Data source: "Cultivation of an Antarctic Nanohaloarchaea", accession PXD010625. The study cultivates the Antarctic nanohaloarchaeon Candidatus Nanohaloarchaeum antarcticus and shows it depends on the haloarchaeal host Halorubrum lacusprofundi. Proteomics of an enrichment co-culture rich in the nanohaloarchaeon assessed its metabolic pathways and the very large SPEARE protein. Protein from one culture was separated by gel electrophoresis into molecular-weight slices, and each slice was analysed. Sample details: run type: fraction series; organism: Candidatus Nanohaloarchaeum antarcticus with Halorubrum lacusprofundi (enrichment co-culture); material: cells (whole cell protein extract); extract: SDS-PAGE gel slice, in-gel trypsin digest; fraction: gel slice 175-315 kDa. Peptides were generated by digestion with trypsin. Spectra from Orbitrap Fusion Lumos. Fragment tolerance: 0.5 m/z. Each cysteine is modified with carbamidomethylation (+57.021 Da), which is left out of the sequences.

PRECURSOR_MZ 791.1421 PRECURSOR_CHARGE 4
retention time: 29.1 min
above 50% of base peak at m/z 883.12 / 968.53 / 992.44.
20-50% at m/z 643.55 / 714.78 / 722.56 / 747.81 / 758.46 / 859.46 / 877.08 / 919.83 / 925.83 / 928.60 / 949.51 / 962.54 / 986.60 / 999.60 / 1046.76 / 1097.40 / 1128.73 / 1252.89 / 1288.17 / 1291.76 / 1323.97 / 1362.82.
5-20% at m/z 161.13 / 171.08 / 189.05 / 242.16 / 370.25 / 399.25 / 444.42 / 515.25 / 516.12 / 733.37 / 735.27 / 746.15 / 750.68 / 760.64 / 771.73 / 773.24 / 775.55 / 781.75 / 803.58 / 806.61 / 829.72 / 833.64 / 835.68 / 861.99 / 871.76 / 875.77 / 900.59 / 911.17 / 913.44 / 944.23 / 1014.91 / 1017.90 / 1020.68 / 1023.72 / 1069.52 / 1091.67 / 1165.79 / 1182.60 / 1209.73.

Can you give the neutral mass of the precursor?
3160.539 Da. Working: subtract the proton mass 1.00728 from the m/z, then multiply by 4.

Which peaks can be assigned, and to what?
- y4, 444.42
- y6, 643.55
- y7, 758.46
- y9, 928.60
- y10, 999.60
- y11, 1128.73
- y12, 1291.76
- y13, 1362.82
- y14(2+), 746.15
- y15(2+), 803.58
- y17(2+), 875.77
- y18(2+), 911.17
- y21(2+), 1046.76
- y22(2+), 1097.40
- y23(2+), 1165.79
- y24(3+), 806.61
- y25(2+), 1252.89
- y26(2+), 1288.17
- y26(3+), 859.46
- y27(2+), 1323.97
- y29(3+), 949.51
- y30(3+), 968.53
- b2, 189.05
- b20(2+), 900.59
- b2-H2O, 171.08
- b3-H2O, 242.16
- a2, 161.13
- b5-H2O or y3-NH3, 370.25
- y27(3+) or b28(3+), 883.12
- y28(3+) or b30(3+), 925.83
- b22(2+) or y20(2+), 1017.90

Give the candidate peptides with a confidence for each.
TSAGAQAASSHTGTLAGSDKAYEAGLDQAGVIR (secure)

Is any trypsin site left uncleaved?
1, located after K20.

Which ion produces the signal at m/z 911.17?
m/z 911.17 is identified as y18(2+), representing the last 18 residues (AGSDKAYEAGLDQAGVIR), charge 2+.

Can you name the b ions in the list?
b2 and b20.

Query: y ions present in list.
y4, y6, y7, y9, y10, y11, y12, y13, y14, y15, y17, y18, y21, y22, y23, y24, y25, y26, y27, y29 and y30.